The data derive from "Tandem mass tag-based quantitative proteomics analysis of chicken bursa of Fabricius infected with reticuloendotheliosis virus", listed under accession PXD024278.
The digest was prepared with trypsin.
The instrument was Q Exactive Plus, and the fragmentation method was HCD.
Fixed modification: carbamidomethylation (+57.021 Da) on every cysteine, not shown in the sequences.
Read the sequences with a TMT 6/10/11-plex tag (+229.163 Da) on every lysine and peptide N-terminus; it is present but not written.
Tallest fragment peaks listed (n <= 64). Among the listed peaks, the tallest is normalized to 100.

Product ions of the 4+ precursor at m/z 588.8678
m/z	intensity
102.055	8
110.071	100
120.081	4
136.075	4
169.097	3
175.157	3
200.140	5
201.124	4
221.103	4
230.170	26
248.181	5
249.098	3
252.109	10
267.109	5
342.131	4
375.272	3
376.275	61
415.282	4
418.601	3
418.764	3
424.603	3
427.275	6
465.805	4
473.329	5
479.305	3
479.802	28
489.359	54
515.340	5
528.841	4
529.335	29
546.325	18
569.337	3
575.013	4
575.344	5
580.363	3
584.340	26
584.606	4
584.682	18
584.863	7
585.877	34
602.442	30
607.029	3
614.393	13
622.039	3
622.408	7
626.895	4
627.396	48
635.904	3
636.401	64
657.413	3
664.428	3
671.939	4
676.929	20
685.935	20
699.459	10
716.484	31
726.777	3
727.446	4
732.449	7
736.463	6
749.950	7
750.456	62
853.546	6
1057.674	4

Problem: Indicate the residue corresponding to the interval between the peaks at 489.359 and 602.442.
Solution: The gap equals 113.083 and corresponds to leucine or isoleucine (L/I), which has a residue mass of 113.084.

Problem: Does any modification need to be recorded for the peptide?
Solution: No modification to report.

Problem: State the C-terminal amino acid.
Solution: Residue: lysine (K).

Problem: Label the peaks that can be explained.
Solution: 376.275 is y1, 489.359 is y2, 602.442 is y3, 853.546 is y5, 427.275 is y5 2+, 415.282 is b3 2+, 479.802 is b4 2+, 529.335 is b5 2+, 585.877 is b6 2+, 636.401 is b7 2+, 685.935 is b8 2+, 750.456 is b9 2+, 546.325 is b10 3+, 584.340 is b11 3+, 622.039 is b12 3+, 699.459 is y4-NH3, 418.764 is y5-NH3 2+, 627.396 is b7-H2O 2+, 676.929 is b8-H2O 2+, 584.606 is precursor-NH3 4+, 201.124 is internal TV, 249.098 is internal EH-H2O, 252.109 is internal HN, 267.109 is internal EH, 102.055 is Imm-E, 110.071 is Imm-H, 230.170 is cleaved tag

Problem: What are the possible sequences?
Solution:
1) EKLEVLTVEHNLLK, probability 0.99